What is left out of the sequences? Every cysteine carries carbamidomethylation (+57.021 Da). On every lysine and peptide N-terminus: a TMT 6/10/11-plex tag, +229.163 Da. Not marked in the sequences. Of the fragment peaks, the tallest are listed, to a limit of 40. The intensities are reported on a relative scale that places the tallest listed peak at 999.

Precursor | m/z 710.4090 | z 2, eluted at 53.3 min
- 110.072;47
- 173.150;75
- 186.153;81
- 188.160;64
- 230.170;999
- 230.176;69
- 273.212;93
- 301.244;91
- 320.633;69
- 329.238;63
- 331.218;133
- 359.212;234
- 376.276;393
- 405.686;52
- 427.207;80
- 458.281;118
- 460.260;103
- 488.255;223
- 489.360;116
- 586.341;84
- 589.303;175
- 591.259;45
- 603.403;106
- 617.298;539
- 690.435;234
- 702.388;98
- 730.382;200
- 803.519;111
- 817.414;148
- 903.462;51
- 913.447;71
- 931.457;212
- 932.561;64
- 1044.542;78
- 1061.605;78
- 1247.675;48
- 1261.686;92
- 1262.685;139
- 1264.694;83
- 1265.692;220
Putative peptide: EEEISNLK (almost certain, 99%)
Elemental formula: C56[13C]8H108N12[15N]2O21 | Calculated mass: 1418.8023 Da | Share of listed intensity explained: 73% | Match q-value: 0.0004 | Species: Homo sapiens
Annotated peaks: tag ion at 230.170, a1 at 331.218, b1 at 359.212, y1 at 376.276, a2 at 460.260, b2 at 488.255, y2 at 489.360, a3 at 589.303, y3 at 603.403, b3 at 617.298, y4 at 690.435, a4 at 702.388, b4 at 730.382, y5 at 803.519, b5 at 817.414, a6 at 903.462, b6-H2O at 913.447, b6 at 931.457, y6 at 932.561, b7 at 1044.542, y7 at 1061.605

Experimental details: The sample material stems from Homo sapiens. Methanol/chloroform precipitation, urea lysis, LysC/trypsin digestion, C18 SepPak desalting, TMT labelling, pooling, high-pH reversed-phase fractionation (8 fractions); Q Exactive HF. Sample details: run type: fraction series; material: cells; fraction: 2. Digestion: trypsin. MS instrument: Q Exactive HF | fragmentation: HCD.